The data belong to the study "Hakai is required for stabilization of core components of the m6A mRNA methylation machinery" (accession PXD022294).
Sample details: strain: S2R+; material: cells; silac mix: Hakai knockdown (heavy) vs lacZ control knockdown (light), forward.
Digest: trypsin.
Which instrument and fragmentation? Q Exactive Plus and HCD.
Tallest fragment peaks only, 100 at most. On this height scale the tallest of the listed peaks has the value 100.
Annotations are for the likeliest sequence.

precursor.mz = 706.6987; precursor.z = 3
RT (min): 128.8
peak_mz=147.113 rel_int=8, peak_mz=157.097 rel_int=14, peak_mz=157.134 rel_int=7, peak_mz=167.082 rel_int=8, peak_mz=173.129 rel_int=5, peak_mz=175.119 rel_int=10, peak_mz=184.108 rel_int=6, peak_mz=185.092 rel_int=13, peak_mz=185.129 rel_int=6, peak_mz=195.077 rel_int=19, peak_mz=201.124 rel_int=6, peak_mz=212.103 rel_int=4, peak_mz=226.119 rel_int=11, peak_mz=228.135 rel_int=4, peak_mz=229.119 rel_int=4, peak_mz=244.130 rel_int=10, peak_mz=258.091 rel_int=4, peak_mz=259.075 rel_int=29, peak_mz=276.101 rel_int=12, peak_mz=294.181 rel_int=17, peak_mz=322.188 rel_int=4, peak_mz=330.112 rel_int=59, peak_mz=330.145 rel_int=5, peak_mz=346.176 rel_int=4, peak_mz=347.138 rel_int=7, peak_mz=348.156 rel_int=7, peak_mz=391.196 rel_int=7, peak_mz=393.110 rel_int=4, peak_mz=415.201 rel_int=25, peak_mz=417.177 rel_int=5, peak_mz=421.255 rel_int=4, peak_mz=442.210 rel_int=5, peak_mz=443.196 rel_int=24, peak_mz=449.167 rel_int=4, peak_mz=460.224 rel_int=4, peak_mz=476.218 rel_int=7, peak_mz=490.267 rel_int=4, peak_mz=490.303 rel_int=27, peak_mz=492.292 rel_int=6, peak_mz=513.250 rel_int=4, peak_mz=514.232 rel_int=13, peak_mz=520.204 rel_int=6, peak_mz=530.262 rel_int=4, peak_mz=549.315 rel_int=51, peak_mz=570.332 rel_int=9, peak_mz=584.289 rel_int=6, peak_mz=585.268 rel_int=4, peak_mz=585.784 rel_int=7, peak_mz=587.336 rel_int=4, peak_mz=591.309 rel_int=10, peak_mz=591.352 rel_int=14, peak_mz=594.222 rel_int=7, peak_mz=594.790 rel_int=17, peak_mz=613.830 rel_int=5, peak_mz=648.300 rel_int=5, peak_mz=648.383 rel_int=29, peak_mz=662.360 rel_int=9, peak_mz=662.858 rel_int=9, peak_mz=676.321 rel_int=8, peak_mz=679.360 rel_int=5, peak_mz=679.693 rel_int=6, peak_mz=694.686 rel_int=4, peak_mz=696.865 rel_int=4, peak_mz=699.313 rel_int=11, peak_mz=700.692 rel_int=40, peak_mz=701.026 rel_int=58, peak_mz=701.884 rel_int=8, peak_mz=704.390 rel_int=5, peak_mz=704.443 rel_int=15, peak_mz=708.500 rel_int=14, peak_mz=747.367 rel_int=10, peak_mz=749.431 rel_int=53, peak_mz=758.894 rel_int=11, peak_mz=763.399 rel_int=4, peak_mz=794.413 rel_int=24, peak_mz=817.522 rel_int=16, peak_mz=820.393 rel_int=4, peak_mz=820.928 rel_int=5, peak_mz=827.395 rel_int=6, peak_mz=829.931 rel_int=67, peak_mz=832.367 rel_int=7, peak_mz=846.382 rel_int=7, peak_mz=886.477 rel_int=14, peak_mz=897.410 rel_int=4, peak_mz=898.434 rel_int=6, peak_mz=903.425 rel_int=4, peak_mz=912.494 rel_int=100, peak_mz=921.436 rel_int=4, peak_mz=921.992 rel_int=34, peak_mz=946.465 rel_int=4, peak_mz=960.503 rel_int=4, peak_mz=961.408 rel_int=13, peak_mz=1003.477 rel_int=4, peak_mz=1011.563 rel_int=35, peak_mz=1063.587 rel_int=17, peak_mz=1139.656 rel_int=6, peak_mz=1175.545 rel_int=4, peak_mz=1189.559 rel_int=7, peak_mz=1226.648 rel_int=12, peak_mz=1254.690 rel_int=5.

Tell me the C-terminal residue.
R = arginine.

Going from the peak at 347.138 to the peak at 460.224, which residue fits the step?
The two peaks differ by 113.086; this matches leucine or isoleucine (L/I), residue mass 113.084.

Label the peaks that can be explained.
157.10: internal VG; 157.13: internal AI-CO; 173.13: internal TV-CO; 175.12: y1; 185.13: internal AI; 201.12: internal TV; 212.10: b2-CH4SO; 228.14: internal VGA; 244.13: internal DK; 258.09: b2-H2O; 259.08: b2-NH3; 276.10: b2; 322.19: y2; 330.11: b3-NH3; 347.14: b3; 391.20: internal FDK; 421.26: y3; 442.21: b4-H2O; 443.20: b4-NH3; 449.17: internal ADFD; 460.22: b4; 490.27: internal FDKV; 492.29: y4; 513.25: b5-H2O; 514.23: b5-NH3; 549.32: y5; 570.33: y10²⁺; 584.29: b6-H2O; 585.27: b6-NH3; 594.79: b11-H2O²⁺; 648.38: y6; 676.32: b12-H2O²⁺; 699.31: b7-H2O; 700.69: p-H2O³⁺; 701.03: p-NH3³⁺; 749.43: y7; 758.89: y13²⁺; 794.41: y14²⁺; 820.93: y15-H2O²⁺; 829.93: y15²⁺; 846.38: b8-H2O; 886.48: y16²⁺; 912.49: y8; 921.99: y17²⁺; 961.41: b9-H2O; 1011.56: y9; 1139.66: y10; 1189.56: b11-NH3; 1254.69: y11

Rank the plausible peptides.
QM[+15.9949]AIAADFDKVYTVGAVFR
Est. probability: 99%

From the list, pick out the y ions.
y1, y2, y3, y4, y5, y6, y7, y8, y9, y10, y11, y13, y14, y15, y16 and y17.

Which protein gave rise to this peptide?
Aspartate--tRNA ligase, cytoplasmic (AspRS, Q9XYM1), residues 285 to 303.